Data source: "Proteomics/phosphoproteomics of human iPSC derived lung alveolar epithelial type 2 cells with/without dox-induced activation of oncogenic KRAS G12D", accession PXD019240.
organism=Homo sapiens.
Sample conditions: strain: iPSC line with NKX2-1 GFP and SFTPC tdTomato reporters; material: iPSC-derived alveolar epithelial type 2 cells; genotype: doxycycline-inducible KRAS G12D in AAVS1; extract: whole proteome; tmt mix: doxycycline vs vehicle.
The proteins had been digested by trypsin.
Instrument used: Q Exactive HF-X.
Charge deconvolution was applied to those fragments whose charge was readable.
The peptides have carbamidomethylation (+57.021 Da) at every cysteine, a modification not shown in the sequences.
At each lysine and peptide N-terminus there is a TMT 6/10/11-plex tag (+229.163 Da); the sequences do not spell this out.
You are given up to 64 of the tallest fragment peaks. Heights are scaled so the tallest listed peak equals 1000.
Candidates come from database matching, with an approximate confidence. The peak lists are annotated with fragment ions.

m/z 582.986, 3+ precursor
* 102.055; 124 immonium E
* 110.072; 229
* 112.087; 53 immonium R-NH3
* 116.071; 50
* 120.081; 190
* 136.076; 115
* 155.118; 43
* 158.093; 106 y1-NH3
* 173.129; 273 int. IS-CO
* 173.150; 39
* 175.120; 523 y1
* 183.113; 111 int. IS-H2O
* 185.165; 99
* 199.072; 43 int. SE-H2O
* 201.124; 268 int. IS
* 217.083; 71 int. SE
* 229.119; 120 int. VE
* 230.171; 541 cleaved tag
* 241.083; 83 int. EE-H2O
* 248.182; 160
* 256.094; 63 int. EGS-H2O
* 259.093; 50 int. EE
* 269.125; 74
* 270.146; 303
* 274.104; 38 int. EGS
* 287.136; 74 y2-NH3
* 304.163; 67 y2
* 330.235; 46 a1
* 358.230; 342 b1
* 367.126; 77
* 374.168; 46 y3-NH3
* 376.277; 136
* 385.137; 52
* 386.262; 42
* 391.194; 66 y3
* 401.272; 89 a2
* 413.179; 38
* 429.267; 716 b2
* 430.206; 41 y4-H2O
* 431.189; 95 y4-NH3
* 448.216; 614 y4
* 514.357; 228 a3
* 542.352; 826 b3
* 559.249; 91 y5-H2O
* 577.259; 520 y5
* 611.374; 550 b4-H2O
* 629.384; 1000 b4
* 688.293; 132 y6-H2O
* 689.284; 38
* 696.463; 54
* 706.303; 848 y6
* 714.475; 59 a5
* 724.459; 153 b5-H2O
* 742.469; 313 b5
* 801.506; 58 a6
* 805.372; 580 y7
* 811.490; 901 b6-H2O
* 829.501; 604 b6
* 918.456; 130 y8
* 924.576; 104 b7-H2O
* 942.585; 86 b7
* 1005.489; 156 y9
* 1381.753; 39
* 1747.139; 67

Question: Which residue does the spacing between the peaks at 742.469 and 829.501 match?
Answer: Gap of 87.032 observed, consistent with residue mass 87.032 for serine (S).

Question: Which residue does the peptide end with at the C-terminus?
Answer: Arginine (R)

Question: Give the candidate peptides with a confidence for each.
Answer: QAISLSLVEEGSER
Conf.: very high